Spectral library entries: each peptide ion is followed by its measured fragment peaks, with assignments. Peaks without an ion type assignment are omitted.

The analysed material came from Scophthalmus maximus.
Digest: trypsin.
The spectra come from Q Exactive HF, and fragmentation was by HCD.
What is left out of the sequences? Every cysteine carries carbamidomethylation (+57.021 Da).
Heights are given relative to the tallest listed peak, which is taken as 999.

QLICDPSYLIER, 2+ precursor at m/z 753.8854
1378.701 [29] y11
1265.620 [339] y10
1152.536 [539] y9
1135.518 [18] y9-NH3
1134.526 [11] y9-H2O
992.506 [278] y8
974.490 [10] y8-H2O
877.478 [999] y7
860.458 [20] y7-NH3
859.461 [12] y7-H2O
780.426 [47] y6
744.880 [502] parent-H2O^2+
693.393 [33] y5
633.314 [20] y10^2+
630.286 [11] b5
612.280 [111] b5-H2O
576.769 [38] y9^2+
567.768 [11] y9-H2O^2+
530.330 [61] y4
515.265 [14] b4
498.238 [18] b4-NH3
497.255 [16] b4-H2O
461.239 [13] PSYL internal
439.243 [65] y7^2+
417.245 [47] y3
389.148 [60] ICD internal
355.234 [126] b3
338.207 [73] b3-NH3
337.225 [49] b3-H2O
304.161 [52] y2
276.065 [124] CD internal
274.122 [35] IC internal
248.070 [14] CD-CO internal
246.126 [10] IC-CO internal
242.150 [290] b2
224.139 [131] b2-H2O
214.155 [328] a2
175.119 [83] y1
136.076 [19] immonium Y
133.043 [101] immonium C(cam)
Confidence: confident

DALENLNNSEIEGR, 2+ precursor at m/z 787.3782
1274.596 [361] y11
1257.579 [141] y11-NH3
1145.555 [657] y10
1128.524 [127] y10-NH3
1031.512 [358] y9
1014.489 [54] y9-NH3
918.427 [999] y8
901.402 [150] y8-NH3
900.410 [33] y8-H2O
867.378 [32] b8-NH3
804.385 [340] y7
778.867 [70] parent-NH3^2+
694.339 [26] y12^2+
690.341 [240] y6
656.326 [145] b6
639.302 [65] b6-NH3
603.312 [98] y5
543.242 [74] b5
526.215 [130] b5-NH3
474.268 [156] y4
429.198 [130] b4
361.183 [245] y3
357.176 [98] LEN internal
339.165 [31] LEN-H2O internal
300.156 [291] b3
282.144 [26] b3-H2O
272.159 [43] a3
244.092 [61] EN internal
243.134 [157] LE internal
232.140 [277] y2
228.134 [36] NL internal
215.139 [55] LE-CO internal
200.138 [43] NL-CO internal
187.071 [336] b2
185.127 [44] AL internal
175.119 [66] y1
159.076 [104] a2
157.133 [44] AL-CO internal
Confidence: confident

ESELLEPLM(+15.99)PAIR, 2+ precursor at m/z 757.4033
1168.685 [67] y10
1055.593 [351] y9
942.507 [553] y8
878.509 [173] y8-CH4SO
813.465 [999] y7
749.470 [400] y7-CH4SO
683.324 [38] b6-H2O
572.296 [75] b5
554.285 [84] b5-H2O
544.299 [44] a5
459.209 [159] b4
456.295 [146] y4
441.198 [183] b4-H2O
431.214 [50] a4
407.237 [59] y7^2+
356.217 [40] ELL internal
346.124 [278] b3
330.166 [72] SEL internal
328.114 [199] b3-H2O
243.135 [127] EL internal
227.176 [42] LL internal
217.082 [75] b2
215.139 [60] EL-CO internal
199.071 [102] b2-H2O
175.119 [75] y1
Confidence: confident

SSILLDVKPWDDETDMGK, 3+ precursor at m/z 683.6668
1321.577 [83] y11
1193.478 [999] y10
1175.471 [59] y10-H2O
1096.415 [46] y9
937.964 [66] y16^2+
910.341 [59] y8
881.422 [452] y15^2+
824.878 [504] y14^2+
795.329 [90] y7
768.338 [229] y13^2+
710.826 [153] y12^2+
680.296 [51] y6
661.289 [237] y11^2+
597.238 [151] y10^2+
551.254 [35] y5
456.285 [33] LDVK internal
450.200 [43] y4
441.270 [75] LLDV internal
401.241 [129] b4
373.242 [41] a4
342.203 [215] LLD internal
335.176 [109] y3
328.185 [58] LDV internal
288.156 [305] b3
270.145 [627] b3-H2O
229.118 [60] LD internal
228.171 [178] VK internal
227.175 [133] IL internal
204.135 [127] y2
201.124 [67] SI internal
199.181 [196] IL-CO internal
187.108 [50] y2-NH3
175.072 [157] b2
173.129 [109] SI-CO internal
157.061 [40] b2-H2O
147.113 [89] y1
147.077 [97] a2
130.086 [41] y1-NH3
129.102 [871] y1-H2O
Confidence: confident

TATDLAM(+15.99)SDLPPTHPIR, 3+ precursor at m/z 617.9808
1132.615 [128] y10
930.549 [136] y8
904.373 [61] b9-H2O
840.426 [204] y15^2+
817.467 [999] y7
789.887 [63] y14^2+
720.419 [442] y6
675.848 [219] y12^2+
643.848 [69] y12-CH4SO^2+
640.324 [125] y11^2+
623.361 [81] y5
612.312 [85] parent-NH3^3+
566.808 [76] y10^2+
555.278 [43] b6-H2O
522.311 [72] y4
502.250 [52] b5
484.240 [44] b5-H2O
465.780 [79] y8^2+
447.187 [53] DLAM(+15.99) internal
421.137 [62] AM(+15.99)SD internal
409.238 [722] y7^2+
389.170 [59] b4
385.255 [245] y3
360.711 [86] y6^2+
350.098 [52] M(+15.99)SD internal
330.167 [89] TDL internal
274.141 [47] b3
219.080 [61] AM(+15.99) internal
217.082 [93] TD internal
199.107 [50] PT internal
175.119 [245] y1
173.092 [381] b2
145.097 [542] a2
110.071 [114] immonium H
Confidence: confident

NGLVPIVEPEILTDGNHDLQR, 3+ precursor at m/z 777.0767
1735.868 [36] y15
1636.792 [68] y14
1507.750 [408] y13
1489.742 [12] y13-H2O
1410.689 [19] y12
1281.652 [44] y11
1168.571 [133] y10
1055.487 [133] y9
1023.039 [62] y18^2+
973.502 [631] y17^2+
964.996 [61] y17-NH3^2+
964.500 [45] y17-H2O^2+
954.442 [55] y8
924.979 [44] y16^2+
868.435 [161] y15^2+
839.412 [138] y7
818.899 [94] y14^2+
809.895 [66] y14-H2O^2+
754.379 [305] y13^2+
745.874 [27] y13-H2O^2+ M+1
745.375 [15] y13-H2O^2+
682.363 [20] y18^3+
668.347 [25] y5
665.351 [34] PIVEPE internal
641.835 [15] y11^2+ M+1
641.329 [13] y11^2+
536.309 [15] PIVEP internal
531.288 [22] y4
453.273 [14] PEIL internal
439.255 [236] PIVE internal
416.261 [49] y3
384.224 [178] b4
367.199 [16] b4-NH3
366.214 [13] b4-H2O
356.230 [24] a4
340.187 [39] PEI internal
310.212 [139] LVP internal
303.178 [13] y2
285.156 [999] b3
268.128 [42] b3-NH3
267.145 [32] b3-H2O
257.161 [149] a3
229.118 [20] VE internal
227.102 [23] EP internal
213.161 [16] LV internal
211.144 [194] PI internal
197.129 [15] VP internal
185.165 [13] LV-CO internal
183.149 [187] PI-CO internal
175.119 [33] y1
172.072 [222] b2
144.077 [35] a2
Confidence: confident